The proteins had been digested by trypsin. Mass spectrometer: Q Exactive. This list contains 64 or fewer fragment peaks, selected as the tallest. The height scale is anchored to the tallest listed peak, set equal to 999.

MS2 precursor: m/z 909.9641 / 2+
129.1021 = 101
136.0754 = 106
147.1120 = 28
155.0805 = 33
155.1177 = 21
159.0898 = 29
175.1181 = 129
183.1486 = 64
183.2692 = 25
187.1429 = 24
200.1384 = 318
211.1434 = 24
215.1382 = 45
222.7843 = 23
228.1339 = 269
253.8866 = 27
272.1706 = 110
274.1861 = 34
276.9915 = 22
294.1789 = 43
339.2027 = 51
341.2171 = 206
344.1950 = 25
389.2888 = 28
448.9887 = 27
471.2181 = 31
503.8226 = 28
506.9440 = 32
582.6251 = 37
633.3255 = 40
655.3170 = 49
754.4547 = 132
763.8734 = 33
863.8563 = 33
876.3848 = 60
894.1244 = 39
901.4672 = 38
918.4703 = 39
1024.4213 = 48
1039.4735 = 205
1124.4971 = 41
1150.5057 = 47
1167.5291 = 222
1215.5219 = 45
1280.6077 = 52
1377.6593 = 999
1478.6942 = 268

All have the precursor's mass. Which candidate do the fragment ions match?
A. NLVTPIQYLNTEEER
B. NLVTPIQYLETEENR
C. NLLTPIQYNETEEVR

Answer C: NLLTPIQYNETEEVR.

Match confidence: 99%
Identified fragments: 175.1181 (y1), 274.1861 (y2), 633.3255 (y5), 1039.4735 (y8), 1167.5291 (y9), 1280.6077 (y10), 1377.6593 (y11), 1478.6942 (y12), 228.1339 (b2), 341.2171 (b3), 1150.5057 (y9-17), 200.1384 (a2), 183.1486 (internal PI-28), 187.1429 (internal LT-28), 211.1434 (internal PI), 215.1382 (internal LT), 339.2027 (internal PIQ), 136.0754 (Imm-Y)